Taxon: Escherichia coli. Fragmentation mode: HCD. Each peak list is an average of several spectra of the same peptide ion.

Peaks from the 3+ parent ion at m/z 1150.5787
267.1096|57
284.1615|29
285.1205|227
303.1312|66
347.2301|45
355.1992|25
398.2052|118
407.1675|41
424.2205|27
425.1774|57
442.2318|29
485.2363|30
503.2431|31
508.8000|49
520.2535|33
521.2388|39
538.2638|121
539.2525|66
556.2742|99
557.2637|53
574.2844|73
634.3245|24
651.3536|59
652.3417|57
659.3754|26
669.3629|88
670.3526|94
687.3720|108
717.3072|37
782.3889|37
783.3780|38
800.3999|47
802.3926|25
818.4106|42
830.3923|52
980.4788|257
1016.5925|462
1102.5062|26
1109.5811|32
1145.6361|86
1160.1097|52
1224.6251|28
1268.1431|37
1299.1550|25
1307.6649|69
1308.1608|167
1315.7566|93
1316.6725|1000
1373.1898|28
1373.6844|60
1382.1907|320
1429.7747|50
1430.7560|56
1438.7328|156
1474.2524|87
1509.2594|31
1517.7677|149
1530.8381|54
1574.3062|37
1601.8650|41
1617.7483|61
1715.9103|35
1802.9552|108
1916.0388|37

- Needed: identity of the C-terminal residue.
  Lysine (K)

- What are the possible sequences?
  {"NSTLSALMPSETSSQISNATNGIEPPRGYVSIK": "99%"}

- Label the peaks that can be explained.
  347.2301 [y3] | 1016.5925 [y9] | 508.8000 [y9^2] | 1145.6361 [y10] | 1315.7566 [y12] | 1429.7747 [y13] | 1530.8381 [y14] | 1601.8650 [y15] | 1715.9103 [y16] | 1802.9552 [y17] | 1916.0388 [y18] | 1109.5811 [y21^2] | 1160.1097 [y22^2] | 1224.6251 [y23^2] | 1268.1431 [y24^2] | 1316.6725 [y25^2] | 1382.1907 [y26^2] | 1438.7328 [y27^2] | 1474.2524 [y28^2] | 1517.7677 [y29^2] | 1574.3062 [y30^2] | 303.1312 [b3] | 503.2431 [b5] | 574.2844 [b6] | 687.3720 [b7] | 818.4106 [b8] | 1307.6649 [y25-H2O^2] | 1308.1608 [y25-NH3^2] | 1373.1898 [y26-H2O^2] | 1373.6844 [y26-NH3^2] | 1509.2594 [y29-NH3^2] | 285.1205 [b3-H2O] | 398.2052 [b4-H2O] | 485.2363 [b5-H2O] | 556.2742 [b6-H2O] | 557.2637 [b6-NH3] | 669.3629 [b7-H2O] | 800.3999 [b8-H2O] | 659.3754 [a7] | 1430.7560 [y13 iso1]